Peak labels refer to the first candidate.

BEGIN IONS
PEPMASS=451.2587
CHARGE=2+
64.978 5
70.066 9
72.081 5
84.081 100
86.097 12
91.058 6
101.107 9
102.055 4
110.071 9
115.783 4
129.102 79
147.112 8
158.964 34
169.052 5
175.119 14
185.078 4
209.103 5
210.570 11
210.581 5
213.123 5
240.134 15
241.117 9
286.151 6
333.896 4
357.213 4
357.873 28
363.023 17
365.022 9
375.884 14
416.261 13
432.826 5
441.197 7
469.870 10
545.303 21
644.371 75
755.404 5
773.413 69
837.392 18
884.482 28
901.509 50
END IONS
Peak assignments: imm. V at 72.081, imm. K-17 at 84.081, imm. L/I at 86.097, a1 at 101.107, imm. E at 102.055, y1 at 175.119, b2-18 at 240.134, b2-17 at 241.117, y2-17 at 286.151, b3 at 357.213, y3 at 416.261, y4 at 545.303, y5 at 644.371, y6-18 at 755.404, y6 at 773.413, p at 901.509
Call: KEVEIQR (0.99)
Formula: C38H68N12O13; Precursor error: -0.0 ppm; Explained intensity: 56%; Bonds covered: 5 of 6; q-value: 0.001; Stretches of unproven order: I5-Q6

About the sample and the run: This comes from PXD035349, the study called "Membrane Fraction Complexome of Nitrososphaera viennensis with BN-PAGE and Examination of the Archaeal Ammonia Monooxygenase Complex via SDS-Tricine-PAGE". The sample under study is from Nitrososphaera viennensis EN76. The study characterises the membrane protein complexes of the ammonia-oxidizing archaeon Nitrososphaera viennensis to determine the subunit composition of the ammonia monooxygenase (AMO) complex. Membrane proteins from bioreactor-grown cells were separated by blue native PAGE, and gel bands were analysed by proteomics. The main AMO band was further resolved by SDS-Tricine-PAGE, and an AmoC band was digested with trypsin, chymotrypsin or GluC to distinguish AmoC homologs. The sample: strain: EN76; material: membrane fraction; medium: freshwater medium with ammonium chloride and pyruvate; setting: continuous bioreactor culture; extract: n-dodecyl-beta-D-maltoside solubilised membrane proteins, gel bands. enzyme=trypsin. These spectra were measured on Q Exactive HF. Processing: isotope clusters collapsed and converted to charge 1; other peaks left as measured.